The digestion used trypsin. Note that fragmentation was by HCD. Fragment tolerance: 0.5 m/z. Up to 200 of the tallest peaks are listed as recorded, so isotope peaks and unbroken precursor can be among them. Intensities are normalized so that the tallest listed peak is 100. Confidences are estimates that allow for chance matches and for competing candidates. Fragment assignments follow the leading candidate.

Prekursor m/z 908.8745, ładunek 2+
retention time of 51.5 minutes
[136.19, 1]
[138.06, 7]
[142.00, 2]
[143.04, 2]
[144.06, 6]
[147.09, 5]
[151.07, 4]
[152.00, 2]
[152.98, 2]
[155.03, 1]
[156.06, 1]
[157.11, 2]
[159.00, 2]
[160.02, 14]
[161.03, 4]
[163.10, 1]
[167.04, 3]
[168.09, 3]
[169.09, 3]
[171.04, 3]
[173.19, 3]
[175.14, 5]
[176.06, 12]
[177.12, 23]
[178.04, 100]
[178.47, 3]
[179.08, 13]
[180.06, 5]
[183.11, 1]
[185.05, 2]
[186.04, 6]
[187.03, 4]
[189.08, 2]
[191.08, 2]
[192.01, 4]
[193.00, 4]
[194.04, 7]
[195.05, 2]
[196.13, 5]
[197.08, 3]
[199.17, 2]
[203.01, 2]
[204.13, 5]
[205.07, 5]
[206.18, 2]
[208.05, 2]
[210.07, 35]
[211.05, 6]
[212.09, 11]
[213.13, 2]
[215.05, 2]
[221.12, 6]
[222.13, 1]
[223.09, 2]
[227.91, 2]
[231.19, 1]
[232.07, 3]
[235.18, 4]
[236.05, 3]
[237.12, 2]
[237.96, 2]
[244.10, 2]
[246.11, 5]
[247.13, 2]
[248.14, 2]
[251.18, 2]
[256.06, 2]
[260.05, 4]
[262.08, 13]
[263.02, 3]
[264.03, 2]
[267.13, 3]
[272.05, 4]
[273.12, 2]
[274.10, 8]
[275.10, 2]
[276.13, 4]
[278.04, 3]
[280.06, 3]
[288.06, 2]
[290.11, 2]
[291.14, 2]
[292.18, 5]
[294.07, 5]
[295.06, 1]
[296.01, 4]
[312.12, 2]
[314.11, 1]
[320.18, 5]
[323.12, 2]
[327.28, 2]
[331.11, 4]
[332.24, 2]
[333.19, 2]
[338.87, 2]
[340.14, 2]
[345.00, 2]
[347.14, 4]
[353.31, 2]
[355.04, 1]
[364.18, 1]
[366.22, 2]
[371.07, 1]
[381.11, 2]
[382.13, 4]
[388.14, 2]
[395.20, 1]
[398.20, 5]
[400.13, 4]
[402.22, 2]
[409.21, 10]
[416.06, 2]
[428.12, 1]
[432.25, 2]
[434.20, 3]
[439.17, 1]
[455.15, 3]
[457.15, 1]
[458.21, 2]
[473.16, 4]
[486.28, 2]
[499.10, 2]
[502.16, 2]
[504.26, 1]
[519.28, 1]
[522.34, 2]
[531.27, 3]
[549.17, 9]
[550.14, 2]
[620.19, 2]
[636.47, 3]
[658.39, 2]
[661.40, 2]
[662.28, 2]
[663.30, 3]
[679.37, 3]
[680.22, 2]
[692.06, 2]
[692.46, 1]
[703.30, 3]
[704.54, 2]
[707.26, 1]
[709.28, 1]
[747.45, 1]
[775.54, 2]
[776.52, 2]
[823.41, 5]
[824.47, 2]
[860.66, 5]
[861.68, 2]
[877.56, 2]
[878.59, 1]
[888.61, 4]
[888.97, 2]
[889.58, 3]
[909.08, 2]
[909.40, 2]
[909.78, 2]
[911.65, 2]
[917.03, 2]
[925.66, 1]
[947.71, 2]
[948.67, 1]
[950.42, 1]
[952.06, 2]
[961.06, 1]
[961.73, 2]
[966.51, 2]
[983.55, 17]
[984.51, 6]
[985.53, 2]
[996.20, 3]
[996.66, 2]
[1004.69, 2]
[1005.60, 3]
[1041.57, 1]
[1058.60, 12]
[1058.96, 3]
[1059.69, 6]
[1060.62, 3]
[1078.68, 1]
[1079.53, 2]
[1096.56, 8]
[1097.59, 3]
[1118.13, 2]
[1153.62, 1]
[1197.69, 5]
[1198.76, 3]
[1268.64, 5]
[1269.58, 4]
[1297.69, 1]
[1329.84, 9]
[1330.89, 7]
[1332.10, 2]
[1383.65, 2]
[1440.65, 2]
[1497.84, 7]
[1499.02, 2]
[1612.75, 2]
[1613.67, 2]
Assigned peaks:
175.14,y1
177.12,a1
205.07,b1
292.18,a2
320.18,b2
434.20,b4
531.27,b5-H2O
549.17,b5
550.14,b5 13C
663.30,y6
703.30,b7-H2O
823.41,y7
824.47,y7 13C
983.55,y8
984.51,y8 13C
1096.56,y9
1097.59,y9 13C
1197.69,y10
1198.76,y10 13C
1268.64,y11
1269.58,y11 13C
1497.84,y14
1499.02,y14 13C
Proposed sequence: (cam)-FDGGDATIC(cam)C(cam)GSC(cam)ALR
Reliability: very weak
Other possibilities: none
Precursor neutral mass: 1815.734 Da